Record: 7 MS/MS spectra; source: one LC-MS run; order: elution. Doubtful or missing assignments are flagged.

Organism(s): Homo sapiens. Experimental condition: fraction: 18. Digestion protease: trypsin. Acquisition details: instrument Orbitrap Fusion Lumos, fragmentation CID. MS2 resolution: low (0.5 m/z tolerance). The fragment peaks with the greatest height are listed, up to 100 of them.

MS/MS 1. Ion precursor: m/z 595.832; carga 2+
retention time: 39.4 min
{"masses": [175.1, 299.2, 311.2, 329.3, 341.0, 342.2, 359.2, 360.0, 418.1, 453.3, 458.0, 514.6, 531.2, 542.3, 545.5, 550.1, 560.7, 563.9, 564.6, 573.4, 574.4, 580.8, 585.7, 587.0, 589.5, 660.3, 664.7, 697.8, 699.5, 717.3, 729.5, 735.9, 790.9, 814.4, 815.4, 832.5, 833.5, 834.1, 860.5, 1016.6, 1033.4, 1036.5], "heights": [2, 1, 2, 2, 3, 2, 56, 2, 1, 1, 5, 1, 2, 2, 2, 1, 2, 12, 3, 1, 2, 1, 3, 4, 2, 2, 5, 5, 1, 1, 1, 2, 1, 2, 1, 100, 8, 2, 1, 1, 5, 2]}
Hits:
1) (+229.16)-TSLSVDPSR 99%
Interpreted peaks:
ion	m/z
y3+	359.2
y6+	660.3
b6+	832.5
y3-H2O+	341.0
b6-H2O+	814.4
parent-H2O++	587.0
y3+ isotope	360.0
b6-H2O+ isotope	815.4
b6+ isotope	833.5

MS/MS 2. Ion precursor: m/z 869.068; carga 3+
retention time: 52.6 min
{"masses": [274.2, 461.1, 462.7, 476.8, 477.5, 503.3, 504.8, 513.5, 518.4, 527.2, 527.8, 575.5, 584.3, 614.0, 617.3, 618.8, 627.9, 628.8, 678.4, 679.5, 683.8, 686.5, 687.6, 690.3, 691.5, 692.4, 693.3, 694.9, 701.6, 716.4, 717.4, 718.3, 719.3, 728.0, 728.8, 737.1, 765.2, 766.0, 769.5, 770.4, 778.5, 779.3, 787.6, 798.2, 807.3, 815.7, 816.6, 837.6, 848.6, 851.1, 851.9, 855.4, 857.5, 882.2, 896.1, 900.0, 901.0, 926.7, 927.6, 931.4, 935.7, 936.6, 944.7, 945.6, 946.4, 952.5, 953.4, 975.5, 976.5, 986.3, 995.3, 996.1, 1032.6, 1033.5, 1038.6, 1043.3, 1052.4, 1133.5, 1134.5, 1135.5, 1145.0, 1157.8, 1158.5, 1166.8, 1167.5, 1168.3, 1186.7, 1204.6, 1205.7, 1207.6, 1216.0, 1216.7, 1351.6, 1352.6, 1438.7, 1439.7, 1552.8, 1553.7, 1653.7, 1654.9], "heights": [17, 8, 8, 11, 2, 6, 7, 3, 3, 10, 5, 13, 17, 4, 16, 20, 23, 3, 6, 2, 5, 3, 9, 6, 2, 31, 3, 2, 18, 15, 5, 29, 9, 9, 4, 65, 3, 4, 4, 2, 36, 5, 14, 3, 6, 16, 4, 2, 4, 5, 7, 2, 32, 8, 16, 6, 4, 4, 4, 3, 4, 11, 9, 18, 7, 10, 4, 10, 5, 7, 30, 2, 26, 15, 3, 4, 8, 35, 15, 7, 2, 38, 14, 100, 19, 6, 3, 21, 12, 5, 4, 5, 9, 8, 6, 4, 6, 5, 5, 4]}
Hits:
1) (+229.16)-AC(+57.02)PC(+57.02)PHTNSFATGC(+57.02)VVNGGDVR 99%
Interpreted peaks:
ion	m/z
y2+	274.2
y5+	503.3
y6+	617.3
y7+	716.4
y9+	975.5
y10+	1032.6
y11+	1133.5
y12+	1204.6
y13+	1351.6
y14+	1438.7
y15+	1552.8
y16+	1653.7
y18++	944.7
b2+	461.1
b4+	718.3
b6+	952.5
b6++	476.8
b7++	527.2
b8+	1167.5
b8++	584.3
b9++	627.9
b10++	701.6
b11++	737.1
b12++	787.6
b15++	945.6
b16++	995.3
b17++	1052.4
b20++	1166.8
b21++	1216.0
b11-H2O++	728.0
b12-H2O++	778.5
b15-H2O++	936.6
b20-H2O++	1157.8
y17++ or b14++	896.1
y7+ isotope	717.4
b4+ isotope	719.3
b6+ isotope	953.4
y9+ isotope	976.5
y10+ isotope	1033.5
y11+ isotope	1134.5
b8+ isotope	1168.3
y12+ isotope	1205.7
y13+ isotope	1352.6
y14+ isotope	1439.7
y15+ isotope	1553.7
y16+ isotope	1654.9

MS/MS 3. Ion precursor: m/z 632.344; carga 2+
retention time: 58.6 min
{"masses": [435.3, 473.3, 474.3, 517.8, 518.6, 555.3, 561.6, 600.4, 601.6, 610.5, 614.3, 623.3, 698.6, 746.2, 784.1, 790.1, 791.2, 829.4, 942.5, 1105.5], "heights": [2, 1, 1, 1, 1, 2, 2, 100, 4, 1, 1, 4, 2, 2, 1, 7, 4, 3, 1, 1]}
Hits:
1) (+229.16)-EEIVELM(+15.99)R 90%
Interpreted peaks:
ion	m/z
y3+	435.3
b5+	829.4
b6+	942.5
parent-H2O++	623.3

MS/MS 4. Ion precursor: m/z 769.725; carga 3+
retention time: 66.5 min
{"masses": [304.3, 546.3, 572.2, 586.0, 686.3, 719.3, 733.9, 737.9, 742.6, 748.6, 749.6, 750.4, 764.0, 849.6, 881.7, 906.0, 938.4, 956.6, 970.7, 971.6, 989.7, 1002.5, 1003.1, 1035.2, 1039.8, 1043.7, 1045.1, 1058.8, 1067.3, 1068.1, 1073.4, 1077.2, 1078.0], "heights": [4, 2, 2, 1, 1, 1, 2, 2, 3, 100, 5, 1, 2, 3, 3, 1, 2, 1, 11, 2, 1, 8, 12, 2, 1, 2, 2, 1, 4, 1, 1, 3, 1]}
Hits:
1) (+229.16)-TQINSQLRPM(+15.99)MSELEER 50%
2) (+229.16)-TQINSQLRPMM(+15.99)SELEER 35%
Interpreted peaks (top candidate):
ion	m/z
y2+	304.3
b13++	881.7
b15++	1002.5
b16++	1067.3
parent-H2O+++	764.0

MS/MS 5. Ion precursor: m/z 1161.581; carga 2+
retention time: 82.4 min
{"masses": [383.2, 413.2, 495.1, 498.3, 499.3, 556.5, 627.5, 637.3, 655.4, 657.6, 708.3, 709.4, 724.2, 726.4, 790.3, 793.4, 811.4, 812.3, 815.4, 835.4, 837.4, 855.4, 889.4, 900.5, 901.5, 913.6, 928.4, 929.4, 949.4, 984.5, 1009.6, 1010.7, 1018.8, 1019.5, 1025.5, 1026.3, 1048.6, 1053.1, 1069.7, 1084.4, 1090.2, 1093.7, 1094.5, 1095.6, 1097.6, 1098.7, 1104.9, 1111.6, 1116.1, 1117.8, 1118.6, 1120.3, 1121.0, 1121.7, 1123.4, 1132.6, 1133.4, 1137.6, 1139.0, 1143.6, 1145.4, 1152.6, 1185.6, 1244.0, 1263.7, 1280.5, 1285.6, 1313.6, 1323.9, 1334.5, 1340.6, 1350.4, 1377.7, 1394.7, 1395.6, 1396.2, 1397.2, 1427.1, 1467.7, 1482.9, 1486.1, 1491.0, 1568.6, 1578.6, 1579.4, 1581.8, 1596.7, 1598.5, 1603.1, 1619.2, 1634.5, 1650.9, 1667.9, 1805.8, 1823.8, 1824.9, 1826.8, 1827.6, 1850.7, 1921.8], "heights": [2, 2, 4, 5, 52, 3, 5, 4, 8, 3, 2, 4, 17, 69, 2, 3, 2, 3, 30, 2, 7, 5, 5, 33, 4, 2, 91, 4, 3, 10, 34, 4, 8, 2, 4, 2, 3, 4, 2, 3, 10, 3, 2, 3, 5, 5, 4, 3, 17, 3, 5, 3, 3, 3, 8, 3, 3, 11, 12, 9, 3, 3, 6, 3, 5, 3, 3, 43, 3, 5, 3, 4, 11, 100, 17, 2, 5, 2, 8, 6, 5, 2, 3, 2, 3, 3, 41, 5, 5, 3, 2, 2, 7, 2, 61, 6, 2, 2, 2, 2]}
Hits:
1) (+229.16)-GPDGVC(+57.02)IPC(+57.02)QPGEPGQLVGR 99%
Interpreted peaks:
ion	m/z
y7+	726.4
y8+	855.4
y10+	1009.6
y11+	1137.6
y13+	1394.7
y15+	1667.9
y17+	1823.8
b3+	499.3
b5+	655.4
b6+	815.4
b7+	928.4
b8+	1025.5
b9+	1185.6
b10+	1313.6
b12+	1467.7
b13+	1596.7
y7-H2O+	708.3
y7-NH3+	709.4
y8-H2O+	837.4
y12-NH3+	1280.5
y13-NH3+	1377.7
y17-H2O+	1805.8
y18-NH3+	1921.8
b5-H2O+	637.3
a7+	900.5
parent-H2O++	1152.6
b7+ isotope	929.4
y10+ isotope	1010.7
b8+ isotope	1026.3
y13+ isotope	1395.6
y17+ isotope	1824.9

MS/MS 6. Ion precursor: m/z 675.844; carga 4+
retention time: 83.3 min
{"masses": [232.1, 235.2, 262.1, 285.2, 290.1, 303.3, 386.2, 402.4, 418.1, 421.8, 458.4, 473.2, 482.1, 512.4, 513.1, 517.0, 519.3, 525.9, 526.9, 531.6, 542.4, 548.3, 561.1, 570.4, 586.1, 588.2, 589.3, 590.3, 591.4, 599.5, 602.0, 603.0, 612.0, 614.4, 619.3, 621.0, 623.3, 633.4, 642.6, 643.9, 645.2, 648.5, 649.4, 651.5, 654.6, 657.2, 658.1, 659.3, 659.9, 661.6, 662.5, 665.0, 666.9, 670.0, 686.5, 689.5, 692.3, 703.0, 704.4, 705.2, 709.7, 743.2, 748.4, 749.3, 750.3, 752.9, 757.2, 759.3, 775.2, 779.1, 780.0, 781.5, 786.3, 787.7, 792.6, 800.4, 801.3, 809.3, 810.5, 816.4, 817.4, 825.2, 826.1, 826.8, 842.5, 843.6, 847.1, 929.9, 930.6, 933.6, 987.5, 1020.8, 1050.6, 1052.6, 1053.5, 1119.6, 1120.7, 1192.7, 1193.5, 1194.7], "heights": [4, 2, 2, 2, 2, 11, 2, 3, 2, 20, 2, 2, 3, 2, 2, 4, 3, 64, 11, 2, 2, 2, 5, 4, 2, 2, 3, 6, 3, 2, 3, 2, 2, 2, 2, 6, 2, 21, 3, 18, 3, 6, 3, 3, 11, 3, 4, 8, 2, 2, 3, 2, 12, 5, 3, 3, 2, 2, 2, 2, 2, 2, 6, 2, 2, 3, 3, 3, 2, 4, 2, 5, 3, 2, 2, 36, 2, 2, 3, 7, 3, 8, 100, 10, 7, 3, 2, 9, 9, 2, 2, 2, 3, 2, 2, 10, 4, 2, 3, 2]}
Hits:
1) (+229.16)-SAMAHDPISPVLSDPHLDAVDQR 99%
Interpreted peaks:
ion	m/z
y2+	303.3
y7+	816.4
y9+	1050.6
y9++	525.9
y14++	781.5
y17++	929.9
y18++	987.5
b3+	519.3
b4+	590.3
b6+	842.5
b6++	421.8
b14++	826.1
b17+++	666.9
b21+++	800.4
y7+ isotope	817.4
b6+ isotope	843.6

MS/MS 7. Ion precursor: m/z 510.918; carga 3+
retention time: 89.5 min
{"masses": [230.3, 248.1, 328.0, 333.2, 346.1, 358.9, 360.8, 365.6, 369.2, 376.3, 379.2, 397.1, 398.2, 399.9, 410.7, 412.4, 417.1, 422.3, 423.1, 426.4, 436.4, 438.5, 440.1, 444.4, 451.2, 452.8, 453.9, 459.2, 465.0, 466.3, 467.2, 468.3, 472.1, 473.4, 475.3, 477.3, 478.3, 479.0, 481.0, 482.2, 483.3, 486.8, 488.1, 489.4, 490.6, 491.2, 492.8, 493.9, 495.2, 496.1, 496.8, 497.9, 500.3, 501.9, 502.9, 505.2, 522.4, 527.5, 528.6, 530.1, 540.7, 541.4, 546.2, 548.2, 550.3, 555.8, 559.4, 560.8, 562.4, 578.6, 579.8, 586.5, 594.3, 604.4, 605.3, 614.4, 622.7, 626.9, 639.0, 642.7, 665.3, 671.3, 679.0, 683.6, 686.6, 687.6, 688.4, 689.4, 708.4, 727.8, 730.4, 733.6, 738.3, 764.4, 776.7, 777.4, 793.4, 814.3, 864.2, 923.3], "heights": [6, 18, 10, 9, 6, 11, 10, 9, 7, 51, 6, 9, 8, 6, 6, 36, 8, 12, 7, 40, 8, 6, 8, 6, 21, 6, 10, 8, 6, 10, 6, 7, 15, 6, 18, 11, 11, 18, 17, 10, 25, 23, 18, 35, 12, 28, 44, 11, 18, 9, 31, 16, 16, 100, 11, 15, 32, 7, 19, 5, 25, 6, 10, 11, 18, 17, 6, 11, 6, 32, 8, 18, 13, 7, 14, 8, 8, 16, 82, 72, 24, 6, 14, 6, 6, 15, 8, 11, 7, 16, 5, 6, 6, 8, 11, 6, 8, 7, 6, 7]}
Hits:
1) (+229.16)-DYTEGWVEFR 90%
Interpreted peaks:
ion	m/z
y3+	451.2
y4+	550.3
y6+	793.4
y6++	397.1
b4+	738.3
b7++	540.7
b8++	605.3
b9++	679.0
b5-H2O+	777.4
parent-H2O+++	505.2